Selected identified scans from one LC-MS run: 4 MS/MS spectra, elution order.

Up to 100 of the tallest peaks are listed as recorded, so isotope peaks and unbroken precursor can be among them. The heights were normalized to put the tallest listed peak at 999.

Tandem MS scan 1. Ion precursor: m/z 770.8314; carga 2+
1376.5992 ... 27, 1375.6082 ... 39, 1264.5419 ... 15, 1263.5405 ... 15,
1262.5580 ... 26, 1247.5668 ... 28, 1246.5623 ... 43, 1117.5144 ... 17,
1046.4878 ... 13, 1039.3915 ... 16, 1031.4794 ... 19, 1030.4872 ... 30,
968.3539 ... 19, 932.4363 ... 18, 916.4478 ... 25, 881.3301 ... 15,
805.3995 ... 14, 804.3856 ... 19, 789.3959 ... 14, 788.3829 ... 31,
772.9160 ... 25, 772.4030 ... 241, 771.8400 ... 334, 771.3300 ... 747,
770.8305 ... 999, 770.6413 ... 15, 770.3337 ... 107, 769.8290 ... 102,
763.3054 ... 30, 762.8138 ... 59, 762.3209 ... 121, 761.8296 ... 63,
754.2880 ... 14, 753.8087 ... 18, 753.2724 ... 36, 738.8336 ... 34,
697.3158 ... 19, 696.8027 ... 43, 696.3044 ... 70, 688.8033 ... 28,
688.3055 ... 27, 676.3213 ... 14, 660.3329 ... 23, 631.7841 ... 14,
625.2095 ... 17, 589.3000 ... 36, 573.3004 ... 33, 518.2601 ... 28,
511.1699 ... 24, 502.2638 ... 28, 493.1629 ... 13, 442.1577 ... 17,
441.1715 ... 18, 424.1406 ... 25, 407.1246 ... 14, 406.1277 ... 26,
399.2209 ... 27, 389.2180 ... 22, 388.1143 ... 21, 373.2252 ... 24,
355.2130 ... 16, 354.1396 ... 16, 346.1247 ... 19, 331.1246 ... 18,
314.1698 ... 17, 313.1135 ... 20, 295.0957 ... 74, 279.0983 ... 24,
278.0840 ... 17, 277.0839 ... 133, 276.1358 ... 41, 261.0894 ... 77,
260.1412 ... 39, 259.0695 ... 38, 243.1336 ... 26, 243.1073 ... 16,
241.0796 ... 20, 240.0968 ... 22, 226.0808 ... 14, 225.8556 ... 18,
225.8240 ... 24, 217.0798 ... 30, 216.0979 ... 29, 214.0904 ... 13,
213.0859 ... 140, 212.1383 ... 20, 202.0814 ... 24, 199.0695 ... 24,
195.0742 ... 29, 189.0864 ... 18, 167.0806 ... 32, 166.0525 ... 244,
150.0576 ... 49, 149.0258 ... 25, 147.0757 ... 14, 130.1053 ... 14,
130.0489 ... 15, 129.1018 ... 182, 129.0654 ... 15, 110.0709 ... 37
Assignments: 770.8305: parent²⁺, 771.3300: parent²⁺ 13C, 166.0525: y1, 277.0839: y2-H2O, 762.3209: parent-NH3²⁺, 295.0957: y2, 696.3044: y12-H2O²⁺, 761.8296: parent-H2O²⁺, 696.8027: y12-H2O²⁺ 13C, 1246.5623: b11, 1375.6082: b12, 260.1412: b2, 753.2724: y6, 738.8336: parent-CH4SO²⁺, 573.3004: b5, 788.3829: b7, 1030.4872: b9, 217.0798: int SE, 216.0979: int SQ, 1247.5668: b11 13C, 688.8033: b12²⁺ 13C, 502.2638: b4, 688.3055: b12²⁺, 243.1336: int LE, 406.1277: y3-H2O, 424.1406: y3, 916.4478: b8, 199.0695: int SE-H2O, 373.2252: b3, 511.1699: y4, 202.0814: int NS, 660.3329: b6, 313.1135: int NSE-H2O, 346.1247: int SEE, 968.3539: y8, 189.0864: int SE-CO, 331.1246: int NSE, 1117.5144: b10, 314.1698: int LEA, 625.2095: y5, 243.1073: int QN, 355.2130: b3-H2O, 1039.3915: y9, 881.3301: y7, 493.1629: y4-H2O
Peptide call: MKLEASQQNSEEM(ox) [very strong, 99%]
Calculated mass: 1539.6545 Da; Precursor mass error: -4.1 ppm; Intensity explained: 60%

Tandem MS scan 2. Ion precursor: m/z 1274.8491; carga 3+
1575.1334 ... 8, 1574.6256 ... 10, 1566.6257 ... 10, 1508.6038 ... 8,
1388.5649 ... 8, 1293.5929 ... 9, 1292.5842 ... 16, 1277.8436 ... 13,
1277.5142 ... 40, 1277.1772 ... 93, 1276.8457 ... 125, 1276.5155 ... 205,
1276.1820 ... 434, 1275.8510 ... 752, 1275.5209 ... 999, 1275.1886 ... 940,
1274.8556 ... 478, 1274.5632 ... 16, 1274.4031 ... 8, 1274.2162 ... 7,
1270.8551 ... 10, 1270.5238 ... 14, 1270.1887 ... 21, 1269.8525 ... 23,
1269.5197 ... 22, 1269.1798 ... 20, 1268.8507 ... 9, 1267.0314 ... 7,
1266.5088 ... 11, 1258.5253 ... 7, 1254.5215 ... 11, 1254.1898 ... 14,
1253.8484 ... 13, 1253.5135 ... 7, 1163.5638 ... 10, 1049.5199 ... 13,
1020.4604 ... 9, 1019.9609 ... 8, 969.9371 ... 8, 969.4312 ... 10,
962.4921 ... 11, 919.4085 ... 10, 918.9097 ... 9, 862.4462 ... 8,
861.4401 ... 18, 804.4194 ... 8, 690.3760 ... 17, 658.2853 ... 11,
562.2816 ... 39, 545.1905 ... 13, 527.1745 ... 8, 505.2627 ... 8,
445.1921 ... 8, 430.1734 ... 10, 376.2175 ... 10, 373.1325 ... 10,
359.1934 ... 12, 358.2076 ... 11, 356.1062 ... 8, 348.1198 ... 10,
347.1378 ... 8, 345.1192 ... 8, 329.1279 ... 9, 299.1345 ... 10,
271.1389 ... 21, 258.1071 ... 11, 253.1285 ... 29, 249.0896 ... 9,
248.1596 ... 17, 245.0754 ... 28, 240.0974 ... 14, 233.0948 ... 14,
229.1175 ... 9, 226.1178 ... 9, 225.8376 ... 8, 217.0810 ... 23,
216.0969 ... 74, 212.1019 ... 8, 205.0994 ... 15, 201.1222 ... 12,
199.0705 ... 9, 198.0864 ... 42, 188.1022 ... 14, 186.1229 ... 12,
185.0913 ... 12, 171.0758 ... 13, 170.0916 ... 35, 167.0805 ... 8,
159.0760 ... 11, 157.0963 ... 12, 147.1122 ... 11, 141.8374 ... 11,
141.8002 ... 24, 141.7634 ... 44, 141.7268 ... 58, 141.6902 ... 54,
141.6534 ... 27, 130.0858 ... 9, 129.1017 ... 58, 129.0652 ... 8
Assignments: 1275.5209: parent³⁺ 13C2, 1275.1886: parent³⁺ 13C, 1275.8510: parent³⁺ 13C3, 1274.8556: parent³⁺, 216.0969: b3, 129.1017: y1-H2O, 198.0864: b3-H2O, 562.2816: y5, 1269.8525: parent-H2O³⁺ 13C3, 1269.5197: parent-H2O³⁺ 13C2, 1269.1798: parent-H2O³⁺ 13C, 861.4401: y8, 690.3760: y6, 248.1596: y2, 1254.1898: parent-CH4SO³⁺ 13C2, 188.1022: a3, 1049.5199: y10, 1253.8484: parent-CH4SO³⁺ 13C, 359.1934: y3-NH3, 658.2853: b7-H2O, 147.1122: y1, 358.2076: y3-H2O, 1254.5215: parent-CH4SO³⁺ 13C3, 962.4921: y9, 430.1734: b5-H2O, 348.1198: int MTD, 376.2175: y3, 919.4085: y17²⁺ 13C, 373.1325: int DEQ, 1163.5638: y11, 969.4312: y18²⁺, 130.0858: y1-NH3, 1020.4604: y19²⁺ 13C, 918.9097: y17²⁺, 1268.8507: parent-H2O³⁺, 329.1279: b4-H2O, 804.4194: y7, 445.1921: int TDLD, 1019.9609: y19²⁺, 969.9371: y18²⁺ 13C, 862.4462: y8 13C, 347.1378: b4, 505.2627: y4, 1253.5135: parent-CH4SO³⁺
Peptide call: GGTMTDLDEQEDESM(ox)ETTGKDEDENSTGNKGEQTK [very strong, 99%]
Calculated mass: 3821.5487 Da; Precursor mass error: -6.1 ppm; Intensity explained: 69%

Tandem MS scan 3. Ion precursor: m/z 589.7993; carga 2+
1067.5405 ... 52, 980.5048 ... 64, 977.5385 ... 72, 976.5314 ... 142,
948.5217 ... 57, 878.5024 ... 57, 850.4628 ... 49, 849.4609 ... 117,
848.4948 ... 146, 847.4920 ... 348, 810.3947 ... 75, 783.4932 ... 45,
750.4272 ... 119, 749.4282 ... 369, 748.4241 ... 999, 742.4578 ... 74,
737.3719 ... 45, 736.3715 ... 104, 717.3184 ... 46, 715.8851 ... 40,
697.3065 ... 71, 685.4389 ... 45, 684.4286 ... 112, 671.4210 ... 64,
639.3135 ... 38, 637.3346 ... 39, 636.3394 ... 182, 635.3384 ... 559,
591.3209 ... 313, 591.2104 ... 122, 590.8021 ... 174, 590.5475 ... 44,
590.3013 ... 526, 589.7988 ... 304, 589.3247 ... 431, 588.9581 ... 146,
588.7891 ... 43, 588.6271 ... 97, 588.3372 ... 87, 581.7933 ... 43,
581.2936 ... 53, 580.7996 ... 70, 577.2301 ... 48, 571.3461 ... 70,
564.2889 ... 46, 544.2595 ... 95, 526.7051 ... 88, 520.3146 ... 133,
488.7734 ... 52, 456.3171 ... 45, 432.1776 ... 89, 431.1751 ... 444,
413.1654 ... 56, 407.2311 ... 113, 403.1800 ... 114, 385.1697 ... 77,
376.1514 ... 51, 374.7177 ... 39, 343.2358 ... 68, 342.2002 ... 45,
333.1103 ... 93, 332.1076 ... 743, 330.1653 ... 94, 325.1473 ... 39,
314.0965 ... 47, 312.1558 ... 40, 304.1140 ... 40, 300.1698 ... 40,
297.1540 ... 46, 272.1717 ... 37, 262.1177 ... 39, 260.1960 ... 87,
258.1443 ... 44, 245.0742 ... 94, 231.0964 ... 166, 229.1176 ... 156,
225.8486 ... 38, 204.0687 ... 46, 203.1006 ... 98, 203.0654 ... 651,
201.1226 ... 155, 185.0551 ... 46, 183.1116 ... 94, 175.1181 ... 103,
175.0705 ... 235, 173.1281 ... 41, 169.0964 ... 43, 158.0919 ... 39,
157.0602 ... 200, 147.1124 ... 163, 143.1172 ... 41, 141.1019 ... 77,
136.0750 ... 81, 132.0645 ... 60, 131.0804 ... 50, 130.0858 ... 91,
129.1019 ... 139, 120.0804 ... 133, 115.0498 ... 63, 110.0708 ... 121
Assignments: 748.4241: y6, 332.1076: b3, 203.0654: b2, 635.3384: y5, 431.1751: b4, 749.4282: y6 13C, 847.4920: y7, 589.7988: parent²⁺, 175.0705: a2, 636.3394: y5 13C, 147.1124: y1, 229.1176: int EV, 201.1226: int EV-CO, 848.4948: y7 13C, 976.5314: y8, 129.1019: y1-H2O, 520.3146: y4, 750.4272: y6 13C2, 403.1800: a4, 407.2311: y3, 684.4286: y6-CH4SO, 544.2595: b5, 245.0742: int DE, 333.1103: b3 13C, 130.0858: y1-NH3, 432.1776: b4 13C, 260.1960: y2, 977.5385: y8 13C, 580.7996: parent-H2O²⁺, 571.3461: y5-CH4SO, 413.1654: b4-H2O, 488.7734: y8²⁺, 376.1514: int DLM(ox), 314.0965: b3-H2O, 185.0551: b2-H2O, 204.0687: b2 13C, 783.4932: y7-CH4SO, 342.2002: int EVI, 456.3171: y4-CH4SO, 304.1140: a3, 374.7177: y6²⁺
Peptide call: SDEVIDLM(ox)IK [very strong, 99%]
Calculated mass: 1177.5900 Da; Precursor mass error: -5.1 ppm; Intensity explained: 59%

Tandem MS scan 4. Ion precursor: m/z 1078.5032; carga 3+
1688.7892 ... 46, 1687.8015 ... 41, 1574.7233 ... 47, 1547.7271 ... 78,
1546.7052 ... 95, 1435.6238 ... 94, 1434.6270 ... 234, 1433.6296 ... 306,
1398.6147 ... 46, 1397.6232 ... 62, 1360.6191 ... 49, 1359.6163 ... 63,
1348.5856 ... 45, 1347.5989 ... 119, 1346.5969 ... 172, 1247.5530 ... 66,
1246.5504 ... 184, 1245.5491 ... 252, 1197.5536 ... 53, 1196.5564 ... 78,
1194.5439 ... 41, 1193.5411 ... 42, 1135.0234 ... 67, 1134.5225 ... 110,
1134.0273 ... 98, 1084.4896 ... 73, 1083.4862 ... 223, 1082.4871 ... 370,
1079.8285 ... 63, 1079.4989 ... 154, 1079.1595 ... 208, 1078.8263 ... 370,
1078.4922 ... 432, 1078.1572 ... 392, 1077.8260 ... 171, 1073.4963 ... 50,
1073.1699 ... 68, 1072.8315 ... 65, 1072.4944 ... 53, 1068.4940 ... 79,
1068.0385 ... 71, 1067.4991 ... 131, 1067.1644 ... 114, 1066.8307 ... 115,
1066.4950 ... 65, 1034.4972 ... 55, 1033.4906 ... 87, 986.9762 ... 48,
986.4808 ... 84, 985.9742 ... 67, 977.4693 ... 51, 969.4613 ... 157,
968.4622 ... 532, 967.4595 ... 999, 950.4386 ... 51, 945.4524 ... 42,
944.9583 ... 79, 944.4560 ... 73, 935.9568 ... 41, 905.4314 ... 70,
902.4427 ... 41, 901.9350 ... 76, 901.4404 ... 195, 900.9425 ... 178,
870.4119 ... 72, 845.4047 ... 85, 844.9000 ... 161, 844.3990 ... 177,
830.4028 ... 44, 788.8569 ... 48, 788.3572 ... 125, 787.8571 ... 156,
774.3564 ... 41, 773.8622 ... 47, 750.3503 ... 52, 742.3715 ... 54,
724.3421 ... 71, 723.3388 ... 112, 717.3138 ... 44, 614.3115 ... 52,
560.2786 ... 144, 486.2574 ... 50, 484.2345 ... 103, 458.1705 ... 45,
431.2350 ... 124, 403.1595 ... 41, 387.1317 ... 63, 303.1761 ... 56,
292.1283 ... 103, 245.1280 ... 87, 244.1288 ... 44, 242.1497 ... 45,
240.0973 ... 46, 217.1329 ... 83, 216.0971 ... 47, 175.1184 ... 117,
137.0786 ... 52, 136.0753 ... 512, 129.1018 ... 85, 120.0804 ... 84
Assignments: 967.4595: y7, 968.4622: y7 13C, 136.0753: imm(Y), 1082.4871: y8, 1433.6296: y11, 1245.5491: y9, 1434.6270: y11 13C, 1083.4862: y8 13C, 901.4404: b15²⁺ 13C, 1246.5504: y9 13C, 900.9425: b15²⁺, 844.3990: b14²⁺, 1346.5969: y10, 844.9000: b14²⁺ 13C, 969.4613: y7 13C2, 787.8571: b13²⁺, 560.2786: y4, 788.3572: b13²⁺ 13C, 431.2350: y3, 1347.5989: y10 13C, 175.1184: y1, 723.3388: y5, 1134.5225: b19²⁺ 13C, 292.1283: int QY, 484.2345: y7²⁺, 1134.0273: b19²⁺, 1546.7052: y12, 1435.6238: y11 13C2, 245.1280: int PF, 1033.4906: b8, 845.4047: b14²⁺ 13C2, 120.0804: imm(F), 986.4808: b17-H2O²⁺ 13C, 217.1329: int PF-CO, 944.9583: b16²⁺ 13C, 1196.5564: b9, 901.9350: b15²⁺ 13C2, 944.4560: b16²⁺, 1084.4896: y8 13C2, 870.4119: y6, 724.3421: y5 13C, 905.4314: b7, 1073.1699: parent-H2O³⁺ 13C2, 1135.0234: b19²⁺ 13C2, 985.9742: b17-H2O²⁺, 1247.5530: y9 13C2, 1072.8315: parent-H2O³⁺ 13C, 1359.6163: b10, 303.1761: y2, 1034.4972: b8 13C, 742.3715: b6, 1072.4944: parent-H2O³⁺, 1197.5536: b9 13C, 137.0786: imm(Y) 13C, 614.3115: b5, 950.4386: y7-NH3, 486.2574: b4, 1073.4963: parent-H2O³⁺ 13C3, 1360.6191: b10 13C, 788.8569: b13²⁺ 13C2, 986.9762: b17-H2O²⁺ 13C2, 773.8622: y12²⁺, 216.0971: int SAG, 242.1497: int LQ, 244.1288: b2, 717.3138: y11²⁺, 830.4028: y13²⁺, 945.4524: b16²⁺ 13C2, 1687.8015: b14, 902.4427: b15²⁺ 13C3
Peptide call: DKELQQYQYYSAGLLSTYDPFYEQQR [very strong, 99%]
Calculated mass: 3232.4989 Da; Precursor mass error: -3.4 ppm; Intensity explained: 73%

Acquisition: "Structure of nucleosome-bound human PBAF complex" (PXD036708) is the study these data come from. This one is from Homo sapiens. PBAF (expressed in Expi293F cells) mixed 1:1 with acetylated nucleosome plus ADP-BeF3, cross-linked with DSS, acetone precipitated, reduced, alkylated, trypsin digested, C18 desalted; EASY-nLC, Q Exactive DDA, pLink2 analysis. Recorded for this sample: strain: Expi293F; material: purified recombinant PBAF complex bound to acetylated nucleosome; treatment: DSS cross-linking with ADP-BeF3. Protease used: trypsin. How were the spectra acquired? On Q Exactive, using HCD.